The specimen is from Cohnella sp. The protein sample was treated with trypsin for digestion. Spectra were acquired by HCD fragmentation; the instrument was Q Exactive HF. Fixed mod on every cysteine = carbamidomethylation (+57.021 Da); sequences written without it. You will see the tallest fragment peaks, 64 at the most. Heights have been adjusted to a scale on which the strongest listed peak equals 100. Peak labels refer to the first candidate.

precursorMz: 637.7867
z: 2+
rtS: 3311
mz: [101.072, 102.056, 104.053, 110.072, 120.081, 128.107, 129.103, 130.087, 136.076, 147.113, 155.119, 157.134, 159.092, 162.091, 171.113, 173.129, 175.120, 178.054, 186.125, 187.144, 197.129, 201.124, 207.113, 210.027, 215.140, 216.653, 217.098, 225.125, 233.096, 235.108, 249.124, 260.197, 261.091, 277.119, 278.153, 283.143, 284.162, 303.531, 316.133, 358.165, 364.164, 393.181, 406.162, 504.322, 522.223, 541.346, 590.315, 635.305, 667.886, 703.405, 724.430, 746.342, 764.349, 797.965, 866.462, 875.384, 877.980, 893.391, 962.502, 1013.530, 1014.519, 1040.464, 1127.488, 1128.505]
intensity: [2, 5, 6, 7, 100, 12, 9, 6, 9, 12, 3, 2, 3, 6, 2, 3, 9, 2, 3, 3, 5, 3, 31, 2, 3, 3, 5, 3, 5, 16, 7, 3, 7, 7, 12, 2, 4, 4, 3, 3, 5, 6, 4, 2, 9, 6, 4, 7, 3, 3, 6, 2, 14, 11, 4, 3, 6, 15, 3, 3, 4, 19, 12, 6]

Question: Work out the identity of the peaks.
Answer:
- 147.11: y(1) +K
- 278.15: y(2) +M
- 393.18: y(3) +D
- 522.22: y(4) +E
- 635.31: y(5) +I
- 764.35: y(6) +E
- 893.39: y(7) +E
- 1040.46: y(8) +F
- 1127.49: y(9) +S
- 235.11: b(2) +FS
- 129.10: y(1)-H2O
- 130.09: y(1)-NH3
- 746.34: y(6)-H2O
- 875.38: y(7)-H2O
- 217.10: b(2)-H2O
- 364.16: b(3)-H2O
- 207.11: a(2)
- 249.12: int FE-CO
- 277.12: int FE
- 406.16: int FEE
- 102.06: E immonium
- 104.05: M immonium
- 120.08: F immonium

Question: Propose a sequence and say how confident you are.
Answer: FSFEEIEDMK
Confidence in the match: 99%

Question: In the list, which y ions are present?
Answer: y1, y2, y3, y4, y5, y6, y7, y8 and y9.

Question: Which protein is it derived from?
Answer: Serine/threonine-protein kinase RsbW (DFP98_13965, A0A3D9I426, Cohnella phaseoli), residues 34 to 43 (other genes whose proteins hold it: 1).

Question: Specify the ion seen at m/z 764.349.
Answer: Peak at m/z 764.349, assigned y(6): the last 6 residues (EIEDMK), charge 1+.

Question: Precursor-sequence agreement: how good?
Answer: Calculation gives m/z 637.7841, hence an error of +4.1 ppm.